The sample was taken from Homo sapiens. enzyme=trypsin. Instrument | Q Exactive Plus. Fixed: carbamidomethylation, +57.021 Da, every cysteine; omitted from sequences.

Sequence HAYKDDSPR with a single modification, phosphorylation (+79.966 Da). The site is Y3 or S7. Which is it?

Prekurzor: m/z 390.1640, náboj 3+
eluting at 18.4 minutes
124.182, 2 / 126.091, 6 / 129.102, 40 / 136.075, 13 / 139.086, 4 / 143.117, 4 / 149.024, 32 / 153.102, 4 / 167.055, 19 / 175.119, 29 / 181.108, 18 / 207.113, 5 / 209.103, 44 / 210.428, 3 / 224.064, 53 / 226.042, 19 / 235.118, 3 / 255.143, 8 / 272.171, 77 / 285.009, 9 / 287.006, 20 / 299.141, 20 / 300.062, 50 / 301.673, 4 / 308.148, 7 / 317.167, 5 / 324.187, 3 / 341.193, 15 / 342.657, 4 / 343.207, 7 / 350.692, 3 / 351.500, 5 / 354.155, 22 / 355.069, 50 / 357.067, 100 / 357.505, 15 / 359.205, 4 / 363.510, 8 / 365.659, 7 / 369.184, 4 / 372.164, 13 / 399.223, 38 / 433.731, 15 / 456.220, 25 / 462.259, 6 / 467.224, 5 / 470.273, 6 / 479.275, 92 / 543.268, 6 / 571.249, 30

Fits S7, not Y3: b5 2+ at 308.148, b6 2+ at 365.659 and b3 at 372.164. It sits on S7: HAYKDDS[Phospho]PR.

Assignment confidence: very strong, 99%
What each peak is:
136.075	imm. Y
175.119	y1
181.108	a2
209.103	b2
255.143	y2-NH3
272.171	y2
299.141	b5-H2O 2+
308.148	b5 2+
341.193	y3-H3PO4
354.155	b3-H2O
357.505	p-H3PO4 3+
365.659	b6 2+
372.164	b3
456.220	y4-H3PO4
467.224	y8-H3PO4 2+
571.249	y5-H3PO4